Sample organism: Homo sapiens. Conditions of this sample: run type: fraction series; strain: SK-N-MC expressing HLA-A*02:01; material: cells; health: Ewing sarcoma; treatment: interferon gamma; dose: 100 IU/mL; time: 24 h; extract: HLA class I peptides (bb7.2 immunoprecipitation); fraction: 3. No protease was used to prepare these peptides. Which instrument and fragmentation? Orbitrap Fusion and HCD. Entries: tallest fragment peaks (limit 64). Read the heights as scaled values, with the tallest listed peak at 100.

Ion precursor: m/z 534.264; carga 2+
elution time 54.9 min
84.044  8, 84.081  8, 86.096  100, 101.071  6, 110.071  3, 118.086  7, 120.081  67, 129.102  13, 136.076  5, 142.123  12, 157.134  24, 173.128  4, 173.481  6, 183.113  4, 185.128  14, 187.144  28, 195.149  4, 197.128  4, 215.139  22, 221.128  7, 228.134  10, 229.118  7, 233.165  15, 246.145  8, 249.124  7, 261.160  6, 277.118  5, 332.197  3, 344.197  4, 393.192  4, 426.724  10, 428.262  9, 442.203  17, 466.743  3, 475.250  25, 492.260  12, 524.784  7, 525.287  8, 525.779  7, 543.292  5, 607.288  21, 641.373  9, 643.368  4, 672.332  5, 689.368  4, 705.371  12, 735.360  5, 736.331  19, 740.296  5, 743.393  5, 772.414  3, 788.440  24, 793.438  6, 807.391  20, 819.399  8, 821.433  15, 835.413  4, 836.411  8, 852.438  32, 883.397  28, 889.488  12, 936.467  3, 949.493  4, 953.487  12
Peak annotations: 84.044 [immonium E-H2O] | 86.096 [immonium L/I] | 120.081 [immonium F] | 157.134 [a2+] | 185.128 [b2+] | 332.197 [b3+] | 393.192 [y3+] | 428.262 [y4-CH4SO+] | 442.203 [y7++] | 492.260 [y4+] | 543.292 [y5-CH4SO+] | 607.288 [y5+] | 672.332 [y6-CH4SO+] | 736.331 [y6+] | 819.399 [y7-CH4SO+] | 883.397 [y7+]
Candidate: ALFEDVRAM(+15.99) (confidence 99%)
Calculated monoisotopic mass: 1066.5117 Da
Intensity explained: 44%
Backbone bonds with an ion: 5 of 8
Source protein: Coiled-coil domain-containing protein 184 (CCDC184, Q52MB2)
Protein positions: 53-61
Measured neutral mass: 1066.513 Da
Stretches of unproven order: A1-L2, R7-M9
Probable co-eluting peptide: ITFGRM(+15.99)VQV [z=2] - 118.086 [y1+] | 215.139 [b2+] | 246.145 [y2+] | 705.371 [y6+] | 821.433 [b7+] | 852.438 [y7+] | 949.493 [b8+] | 953.487 [y8+]